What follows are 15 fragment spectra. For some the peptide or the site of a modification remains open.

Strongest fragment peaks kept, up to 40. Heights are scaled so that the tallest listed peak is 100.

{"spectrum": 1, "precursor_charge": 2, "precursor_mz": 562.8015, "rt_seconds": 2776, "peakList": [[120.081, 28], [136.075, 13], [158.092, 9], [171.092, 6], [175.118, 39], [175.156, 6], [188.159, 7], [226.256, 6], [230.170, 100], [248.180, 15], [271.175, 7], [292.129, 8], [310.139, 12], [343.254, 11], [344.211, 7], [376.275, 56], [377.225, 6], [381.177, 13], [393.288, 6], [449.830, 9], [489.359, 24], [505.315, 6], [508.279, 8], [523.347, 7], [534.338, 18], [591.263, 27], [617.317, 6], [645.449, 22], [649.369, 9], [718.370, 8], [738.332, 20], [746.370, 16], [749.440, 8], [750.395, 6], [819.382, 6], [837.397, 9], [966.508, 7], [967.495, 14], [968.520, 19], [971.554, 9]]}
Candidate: (+229.16)-MDDFVLR 0.99
Elemental formula: C47[13C]4H82N11[15N]O14S | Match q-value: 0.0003 | Taxon: Homo sapiens
Annotation:
whole tag: 230.170
y(1): 175.118
immonium F: 120.081
b(3): 591.263
b(4): 738.332
y(4): 534.338
b(5): 837.397
y(5): 649.369
y(1)-NH3: 158.092
y(2)-NH3: 271.175
b(5)-H2O: 819.382

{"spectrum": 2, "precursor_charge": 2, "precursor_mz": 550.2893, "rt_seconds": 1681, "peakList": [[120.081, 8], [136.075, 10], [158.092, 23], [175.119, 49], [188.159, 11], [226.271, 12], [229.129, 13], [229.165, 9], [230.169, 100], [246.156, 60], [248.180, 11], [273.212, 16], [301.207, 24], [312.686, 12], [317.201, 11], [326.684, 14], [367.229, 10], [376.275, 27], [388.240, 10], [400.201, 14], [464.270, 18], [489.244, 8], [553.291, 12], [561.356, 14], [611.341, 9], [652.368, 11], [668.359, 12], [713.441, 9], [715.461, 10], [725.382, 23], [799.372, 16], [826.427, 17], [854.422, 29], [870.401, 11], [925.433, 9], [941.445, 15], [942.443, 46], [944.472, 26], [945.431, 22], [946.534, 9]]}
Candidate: (+229.16)-AYFGGEAR 0.99
Elemental formula: C47[13C]4H75N12[15N]O14 | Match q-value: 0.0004 | Taxon: Homo sapiens
Annotation:
whole tag: 230.169
y(2): 246.156
y(1): 175.119
b(6): 854.422
b(1): 301.207
y(1)-NH3: 158.092
b(5): 725.382
b(2): 464.270
a(6): 826.427
a(1): 273.212
y(7): 799.372
y(2)-NH3: 229.129
b(4): 668.359
immonium Y: 136.075
b(3): 611.341
immonium F: 120.081
y(5): 489.244

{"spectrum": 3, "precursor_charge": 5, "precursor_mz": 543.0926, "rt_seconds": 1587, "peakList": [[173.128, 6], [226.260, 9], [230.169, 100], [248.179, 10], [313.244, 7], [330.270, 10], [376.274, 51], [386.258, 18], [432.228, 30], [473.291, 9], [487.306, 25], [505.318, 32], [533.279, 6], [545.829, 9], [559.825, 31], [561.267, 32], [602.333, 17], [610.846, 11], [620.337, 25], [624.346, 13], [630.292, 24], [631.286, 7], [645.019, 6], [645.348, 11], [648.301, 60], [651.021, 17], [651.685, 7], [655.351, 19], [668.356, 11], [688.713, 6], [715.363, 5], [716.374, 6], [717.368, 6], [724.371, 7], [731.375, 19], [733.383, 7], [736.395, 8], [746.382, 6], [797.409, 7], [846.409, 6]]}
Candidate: (+229.16)-SDESIK(+229.16)EEDK(+229.16)DQDEK(+229.16) 0.99
Elemental formula: C103[13C]16H195N23[15N]4O43 | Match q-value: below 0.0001 | Taxon: Homo sapiens
Annotation:
whole tag: 230.169
b(4): 648.301
y(1): 376.274
b(3): 561.267
y(2): 505.318
b(6)(2+): 559.825
b(2): 432.228
y(2)-H2O: 487.306
y(3): 620.337
b(4)-H2O: 630.292
y(4)-NH3: 731.375
b(11)(3+): 655.351
y(3)-H2O: 602.333
y(10)(3+): 651.021
b(7)(2+): 624.346
y(7)(2+): 668.356
y(6)(2+): 610.846
internal DK(+229.16): 473.291
y(9)(2+): 797.409
y(8)-NH3(2+): 724.371
b(9)(2+): 746.382
y(5)-NH3: 846.409
a(3): 533.279
y(11)(3+): 688.713
internal DK(+229.16)DQ: 716.374

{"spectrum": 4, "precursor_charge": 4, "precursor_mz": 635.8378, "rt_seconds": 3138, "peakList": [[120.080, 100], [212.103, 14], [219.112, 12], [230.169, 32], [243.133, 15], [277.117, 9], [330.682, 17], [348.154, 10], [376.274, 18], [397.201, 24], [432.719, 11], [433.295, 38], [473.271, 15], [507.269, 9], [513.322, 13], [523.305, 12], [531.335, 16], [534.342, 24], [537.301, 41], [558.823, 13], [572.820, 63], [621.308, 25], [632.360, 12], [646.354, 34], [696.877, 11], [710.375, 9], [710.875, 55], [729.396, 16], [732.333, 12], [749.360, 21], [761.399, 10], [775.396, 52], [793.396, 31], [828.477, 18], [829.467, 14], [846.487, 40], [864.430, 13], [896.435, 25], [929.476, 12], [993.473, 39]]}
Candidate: (+229.16)-VTTM(+15.99)DAELEFAIQPNTTGK(+229.16) 0.90
Elemental formula: C105[13C]8H184N24[15N]2O37S | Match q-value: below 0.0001
Annotation:
immonium F: 120.080
y(6): 846.487
b(7): 993.473
y(2): 433.295
whole tag: 230.169
b(5): 793.396
y(3): 534.342
y(1): 376.274
y(6)-H2O: 828.477
b(5)-CH4SO: 729.396
b(3): 531.335
internal EL: 243.133
internal PN: 212.103
b(6): 864.430
b(3)-H2O: 513.322
b(7)-CH4SO: 929.476
internal FA: 219.112
internal EFA: 348.154
internal EF: 277.117

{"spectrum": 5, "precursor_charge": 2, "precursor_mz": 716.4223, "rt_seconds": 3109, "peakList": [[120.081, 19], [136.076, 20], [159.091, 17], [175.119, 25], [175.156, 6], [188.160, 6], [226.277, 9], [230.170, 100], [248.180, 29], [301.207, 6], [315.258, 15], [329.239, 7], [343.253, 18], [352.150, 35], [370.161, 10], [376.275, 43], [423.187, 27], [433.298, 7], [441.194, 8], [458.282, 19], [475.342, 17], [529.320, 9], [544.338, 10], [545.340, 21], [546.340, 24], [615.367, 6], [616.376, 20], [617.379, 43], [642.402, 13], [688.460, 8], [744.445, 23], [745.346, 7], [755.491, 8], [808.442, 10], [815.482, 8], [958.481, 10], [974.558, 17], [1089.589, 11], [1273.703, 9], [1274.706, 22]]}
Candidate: (+229.16)-IDALLSSSQIR 0.99
Elemental formula: C59[13C]4H111N16[15N]O20 | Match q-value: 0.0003 | Taxon: Homo sapiens
Annotation:
whole tag: 230.170
y(1): 175.119
b(2): 458.282
b(1): 343.253
y(9): 974.558
a(1): 315.258
b(4): 642.402
y(10): 1089.589
b(3): 529.320
b(5): 755.491

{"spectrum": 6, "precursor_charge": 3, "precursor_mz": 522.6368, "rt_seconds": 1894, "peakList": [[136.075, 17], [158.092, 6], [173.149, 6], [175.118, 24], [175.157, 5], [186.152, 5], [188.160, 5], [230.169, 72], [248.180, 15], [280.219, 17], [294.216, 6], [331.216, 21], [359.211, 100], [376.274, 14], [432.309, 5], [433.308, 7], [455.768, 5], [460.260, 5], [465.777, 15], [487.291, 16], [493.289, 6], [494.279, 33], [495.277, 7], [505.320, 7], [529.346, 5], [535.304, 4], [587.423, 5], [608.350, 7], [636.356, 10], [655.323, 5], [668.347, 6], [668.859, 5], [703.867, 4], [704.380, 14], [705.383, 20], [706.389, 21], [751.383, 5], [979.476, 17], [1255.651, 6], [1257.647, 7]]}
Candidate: (+229.16)-K(+229.16)PMDMEK(+229.16) 0.90
Elemental formula: C60[13C]12H123N12[15N]3O18S2 | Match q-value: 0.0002 | Taxon: Homo sapiens
Annotation:
whole tag: 230.169
y(6): 979.476
b(4)(2+): 465.777
y(1): 376.274
y(3): 636.356
y(2): 505.320
b(1)(2+): 294.216
b(1): 587.423
y(4): 751.383

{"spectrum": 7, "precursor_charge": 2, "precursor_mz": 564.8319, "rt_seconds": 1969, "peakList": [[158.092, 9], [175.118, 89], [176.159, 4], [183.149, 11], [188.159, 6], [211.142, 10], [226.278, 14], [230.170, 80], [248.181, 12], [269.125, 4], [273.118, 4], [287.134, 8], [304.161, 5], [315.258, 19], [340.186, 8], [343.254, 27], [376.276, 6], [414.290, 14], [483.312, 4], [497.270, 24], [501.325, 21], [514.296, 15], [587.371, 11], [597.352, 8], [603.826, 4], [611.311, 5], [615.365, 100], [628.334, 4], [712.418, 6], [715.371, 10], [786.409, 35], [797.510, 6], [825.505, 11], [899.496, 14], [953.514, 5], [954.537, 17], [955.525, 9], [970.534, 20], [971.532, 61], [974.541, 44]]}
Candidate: (+229.16)-IASNPLER 0.99
Elemental formula: C46[13C]4H86N13[15N]O15 | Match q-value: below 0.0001 | Taxon: Homo sapiens
Annotation:
b(4): 615.365
y(1): 175.118
whole tag: 230.170
y(7): 786.409
b(1): 343.254
y(4)-NH3: 497.270
b(3): 501.325
a(1): 315.258
b(7): 954.537
y(4): 514.296
b(2): 414.290
b(6): 825.505
a(4): 587.371
internal PL-CO: 183.149
y(6): 715.371
internal PL: 211.142
y(1)-NH3: 158.092
y(2)-NH3: 287.134
internal PLE: 340.186
b(4)-H2O: 597.352
b(5): 712.418
a(6): 797.510
y(5)-NH3: 611.311
y(2): 304.161
b(3)-H2O: 483.312
y(5): 628.334
internal ASN: 273.118

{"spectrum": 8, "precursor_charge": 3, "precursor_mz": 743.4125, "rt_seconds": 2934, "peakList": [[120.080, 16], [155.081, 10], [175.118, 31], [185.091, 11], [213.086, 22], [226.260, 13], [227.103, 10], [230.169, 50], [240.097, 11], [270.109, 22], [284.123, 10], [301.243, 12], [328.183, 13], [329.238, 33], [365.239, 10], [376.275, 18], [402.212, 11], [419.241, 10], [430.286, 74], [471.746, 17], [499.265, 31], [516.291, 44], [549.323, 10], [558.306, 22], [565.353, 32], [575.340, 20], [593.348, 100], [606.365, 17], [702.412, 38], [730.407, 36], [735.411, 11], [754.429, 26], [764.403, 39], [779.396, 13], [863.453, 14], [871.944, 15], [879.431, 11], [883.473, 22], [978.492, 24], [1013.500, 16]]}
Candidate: (+229.16)-AEAGPVEQQLLQETEK(+229.16) 0.90
Elemental formula: C91[13C]8H164N22[15N]2O33 | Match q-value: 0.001 | Taxon: Homo sapiens
Annotation:
whole tag: 230.169
b(6): 754.429
b(4): 558.306
b(7): 883.473
y(1): 376.275
y(3): 606.365
y(4): 735.411

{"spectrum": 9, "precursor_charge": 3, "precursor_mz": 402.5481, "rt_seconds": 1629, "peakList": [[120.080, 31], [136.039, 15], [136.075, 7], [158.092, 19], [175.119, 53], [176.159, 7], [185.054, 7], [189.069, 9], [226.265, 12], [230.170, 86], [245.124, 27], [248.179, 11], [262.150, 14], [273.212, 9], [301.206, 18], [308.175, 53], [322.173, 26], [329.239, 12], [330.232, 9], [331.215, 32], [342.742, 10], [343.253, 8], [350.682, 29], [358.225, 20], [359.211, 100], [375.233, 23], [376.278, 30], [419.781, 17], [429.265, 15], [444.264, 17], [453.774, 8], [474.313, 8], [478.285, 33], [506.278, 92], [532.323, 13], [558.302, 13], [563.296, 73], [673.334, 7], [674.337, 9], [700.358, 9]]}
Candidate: (+229.16)-EFHGMISR 0.99
Elemental formula: C50[13C]4H85N14[15N]O14S | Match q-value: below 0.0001 | Taxon: Homo sapiens
Annotation:
b(1): 359.211
b(2): 506.278
whole tag: 230.170
y(5): 563.296
y(1): 175.119
a(2): 478.285
a(1): 331.215
immonium F: 120.080
b(4)(2+): 350.682
y(2)-NH3: 245.124
b(3)(2+): 322.173
y(3): 375.233
y(1)-NH3: 158.092
y(2): 262.150
internal GM: 189.069
b(4): 700.358

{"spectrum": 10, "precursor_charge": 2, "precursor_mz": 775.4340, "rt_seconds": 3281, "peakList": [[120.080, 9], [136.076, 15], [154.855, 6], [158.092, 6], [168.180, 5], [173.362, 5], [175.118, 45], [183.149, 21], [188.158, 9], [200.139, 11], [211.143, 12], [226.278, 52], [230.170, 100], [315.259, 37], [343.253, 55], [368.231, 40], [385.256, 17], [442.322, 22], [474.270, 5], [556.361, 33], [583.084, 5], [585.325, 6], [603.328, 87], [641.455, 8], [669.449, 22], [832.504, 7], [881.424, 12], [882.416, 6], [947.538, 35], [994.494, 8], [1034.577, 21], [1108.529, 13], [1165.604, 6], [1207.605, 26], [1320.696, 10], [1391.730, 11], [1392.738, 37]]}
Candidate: (+229.16)-LVNIYDSMPLR 0.99
Elemental formula: C67[13C]4H117N16[15N]O19S | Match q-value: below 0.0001 | Taxon: Homo sapiens
Annotation:
whole tag: 230.170
y(5): 603.328
b(1): 343.253
y(1): 175.118
y(3)-NH3: 368.231
a(1): 315.259
b(6): 947.538
b(3): 556.361
y(10): 1207.605
b(4): 669.449
b(2): 442.322
internal PL-CO: 183.149
b(7): 1034.577
y(3): 385.256
immonium Y: 136.076
y(9): 1108.529
y(7): 881.424
internal PL: 211.143
y(8): 994.494
a(4): 641.455
b(5): 832.504
b(8): 1165.604
y(1)-NH3: 158.092
y(5)-H2O: 585.325

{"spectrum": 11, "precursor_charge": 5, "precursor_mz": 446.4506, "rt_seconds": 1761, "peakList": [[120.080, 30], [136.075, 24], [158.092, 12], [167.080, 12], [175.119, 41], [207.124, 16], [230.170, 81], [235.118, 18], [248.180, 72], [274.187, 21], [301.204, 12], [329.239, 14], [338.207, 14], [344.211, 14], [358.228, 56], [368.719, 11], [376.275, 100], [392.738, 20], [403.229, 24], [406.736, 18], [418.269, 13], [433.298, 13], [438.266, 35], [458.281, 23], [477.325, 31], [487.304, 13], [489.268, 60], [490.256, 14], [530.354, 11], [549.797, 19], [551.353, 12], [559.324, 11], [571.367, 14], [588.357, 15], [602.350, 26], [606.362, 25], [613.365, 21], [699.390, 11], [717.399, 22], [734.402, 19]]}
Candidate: (+229.16)-AHLQGPLSHPHPNPIEVR 0.90
Elemental formula: C97[13C]4H159N30[15N]O26 | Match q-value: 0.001 | Taxon: Homo sapiens
Annotation:
whole tag: 230.170
y(1): 175.119
b(2): 438.266
y(3): 403.229
y(5): 613.365
y(2): 274.187
b(3): 551.353
y(1)-NH3: 158.092
b(1): 301.204
b(5)(2+): 368.719

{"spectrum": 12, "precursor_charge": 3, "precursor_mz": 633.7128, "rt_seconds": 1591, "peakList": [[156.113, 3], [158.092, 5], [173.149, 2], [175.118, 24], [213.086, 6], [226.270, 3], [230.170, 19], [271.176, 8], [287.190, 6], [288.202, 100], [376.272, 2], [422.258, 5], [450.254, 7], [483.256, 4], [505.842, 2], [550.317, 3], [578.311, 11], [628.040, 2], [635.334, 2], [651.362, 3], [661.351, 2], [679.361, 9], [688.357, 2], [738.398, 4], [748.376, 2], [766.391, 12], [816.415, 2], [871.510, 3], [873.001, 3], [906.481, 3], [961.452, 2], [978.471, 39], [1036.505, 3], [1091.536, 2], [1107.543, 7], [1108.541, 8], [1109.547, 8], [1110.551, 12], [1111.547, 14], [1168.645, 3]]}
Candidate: (+229.16)-SGK(+229.16)PPLQNNEK(+229.16) 0.60; or (+229.16)-K(+229.16)TPRPQLSDRSR 0.10; or none of these 0.30
More than one peptide fits the precursor and some of the fragments.
Annotation (first sequence):
whole tag: 230.170
y(8): 1168.645
y(1): 376.272
precursor-NH3(3+): 628.040

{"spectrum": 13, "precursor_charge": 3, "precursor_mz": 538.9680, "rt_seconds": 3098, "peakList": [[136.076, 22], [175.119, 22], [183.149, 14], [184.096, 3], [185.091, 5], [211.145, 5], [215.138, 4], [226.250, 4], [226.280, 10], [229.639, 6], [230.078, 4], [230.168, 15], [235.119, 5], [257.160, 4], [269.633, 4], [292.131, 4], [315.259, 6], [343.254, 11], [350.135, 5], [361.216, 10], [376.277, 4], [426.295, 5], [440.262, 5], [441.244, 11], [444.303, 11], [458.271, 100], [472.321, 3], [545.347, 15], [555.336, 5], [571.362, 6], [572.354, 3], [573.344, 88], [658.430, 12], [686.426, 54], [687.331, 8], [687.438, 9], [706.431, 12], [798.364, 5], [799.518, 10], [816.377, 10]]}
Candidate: (+229.16)-LTELLENDPSVR 0.99
Elemental formula: C67[13C]4H120N17[15N]O24 | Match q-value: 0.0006 | Taxon: Homo sapiens
Annotation:
y(4): 458.271
b(3): 573.344
b(4): 686.426
y(1): 175.119
whole tag: 230.168
a(3): 545.347
a(4): 658.430
y(4)-NH3: 441.244
b(2): 444.303
b(1): 343.254
y(7): 816.377
y(3): 361.216
b(5): 799.518
y(4)(2+): 229.639
a(1): 315.259
b(3)-H2O: 555.336
internal PS: 185.091
b(2)-H2O: 426.295
y(4)-H2O: 440.262
y(2)-NH3: 257.160
internal ND: 230.078

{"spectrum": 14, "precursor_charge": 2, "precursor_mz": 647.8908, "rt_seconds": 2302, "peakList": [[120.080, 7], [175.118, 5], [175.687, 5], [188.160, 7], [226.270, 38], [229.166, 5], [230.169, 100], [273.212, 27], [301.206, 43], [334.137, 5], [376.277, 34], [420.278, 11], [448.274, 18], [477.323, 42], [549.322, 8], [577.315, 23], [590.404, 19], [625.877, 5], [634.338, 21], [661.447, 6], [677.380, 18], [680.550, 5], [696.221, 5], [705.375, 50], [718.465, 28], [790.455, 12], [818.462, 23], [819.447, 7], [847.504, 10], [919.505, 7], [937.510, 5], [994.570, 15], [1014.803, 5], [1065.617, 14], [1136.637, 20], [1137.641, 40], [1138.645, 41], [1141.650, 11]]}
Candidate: (+229.16)-AFEGAITK(+229.16) 0.99
Elemental formula: C54[13C]8H101N11[15N]2O16 | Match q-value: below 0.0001 | Taxon: Homo sapiens
Annotation:
whole tag: 230.169
b(5): 705.375
b(1): 301.206
y(2): 477.323
y(1): 376.277
y(5): 718.465
a(1): 273.212
b(6): 818.462
b(3): 577.315
b(4): 634.338
y(3): 590.404
a(5): 677.380
b(2): 448.274
y(7): 994.570
a(2): 420.278
y(6): 847.504
a(3): 549.322
immonium F: 120.080
b(7): 919.505
y(4): 661.447
internal FEG: 334.137

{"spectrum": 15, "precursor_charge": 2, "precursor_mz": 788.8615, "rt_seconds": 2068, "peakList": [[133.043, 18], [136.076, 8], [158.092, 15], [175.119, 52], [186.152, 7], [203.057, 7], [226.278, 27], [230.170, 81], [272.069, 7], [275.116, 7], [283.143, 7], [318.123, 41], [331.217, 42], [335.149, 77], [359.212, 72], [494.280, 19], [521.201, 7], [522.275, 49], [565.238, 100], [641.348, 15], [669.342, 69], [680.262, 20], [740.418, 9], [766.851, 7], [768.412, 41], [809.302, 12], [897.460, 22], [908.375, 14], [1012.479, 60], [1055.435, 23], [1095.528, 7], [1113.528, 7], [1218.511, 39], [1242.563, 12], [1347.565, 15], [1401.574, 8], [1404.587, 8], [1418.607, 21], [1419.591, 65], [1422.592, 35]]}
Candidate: (+229.16)-EYFVEDTEC(+57.02)R 0.99
Elemental formula: C65[13C]4H102N15[15N]O24S | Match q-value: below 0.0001 | Taxon: Homo sapiens
Annotation:
y(4): 565.238
whole tag: 230.170
y(2): 335.149
b(1): 359.212
b(3): 669.342
b(6): 1012.479
y(1): 175.119
b(2): 522.275
a(1): 331.217
b(4): 768.412
y(2)-NH3: 318.123
y(9): 1218.511
y(8): 1055.435
b(5): 897.460
y(5): 680.262
a(2): 494.280
immonium C(cam): 133.043
a(3): 641.348
y(1)-NH3: 158.092
y(7): 908.375
y(6): 809.302
b(8): 1242.563
a(4): 740.418
immonium Y: 136.076
b(7): 1113.528

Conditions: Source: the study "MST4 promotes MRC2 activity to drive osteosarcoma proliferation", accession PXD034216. The sample derives from Homo sapiens. Cleavage enzyme: trypsin. Spectra from Orbitrap Fusion, fragmentation method HCD.